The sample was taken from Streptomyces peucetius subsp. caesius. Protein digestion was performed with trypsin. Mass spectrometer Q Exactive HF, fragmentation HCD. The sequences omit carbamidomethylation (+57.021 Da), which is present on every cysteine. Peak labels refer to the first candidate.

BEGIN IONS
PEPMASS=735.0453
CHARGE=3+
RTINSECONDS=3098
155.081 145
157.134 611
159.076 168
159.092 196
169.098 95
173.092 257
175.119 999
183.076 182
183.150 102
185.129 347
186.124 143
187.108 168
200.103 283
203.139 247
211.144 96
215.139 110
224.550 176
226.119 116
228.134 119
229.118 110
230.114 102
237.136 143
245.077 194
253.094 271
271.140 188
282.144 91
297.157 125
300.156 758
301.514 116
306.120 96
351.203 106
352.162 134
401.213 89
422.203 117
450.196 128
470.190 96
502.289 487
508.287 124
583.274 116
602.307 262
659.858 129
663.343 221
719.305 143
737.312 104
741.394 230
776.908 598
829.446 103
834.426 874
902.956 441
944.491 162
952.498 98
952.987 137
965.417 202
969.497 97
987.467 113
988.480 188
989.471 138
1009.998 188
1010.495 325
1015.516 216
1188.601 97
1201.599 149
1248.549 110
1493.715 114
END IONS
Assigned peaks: a2 = 157.134 | y1 = 175.119 | int. PI-CO = 183.150 | b2 = 185.129 | int. PI = 211.144 | int. ID = 229.118 | int. VH = 237.136 | int. HD = 253.094 | b3-H2O = 282.144 | b3 = 300.156 | int. DVH = 352.162 | y8++ = 502.289 | y11++ = 659.858 | y5 = 663.343 | y12++ = 741.394 | y13++ = 776.908 | y14++ = 834.426 | y15++ = 902.956 | y16++ = 952.498 | y17++ = 1009.998 | y17++ iso1 = 1010.495 | y10-NH3 = 1188.601
Plausible peptides:
- AIDVHDAYLSDLARPIYDR (0.99)
Mods: none | Formula: C98H151N27O31 | Error: +3.2 ppm | Matched intensity: 54% | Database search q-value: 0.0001 | Observed mass: 2202.114 Da | Order not fixed by the main ion series: A1-I2, L9-D11, L12-R14, P15-D18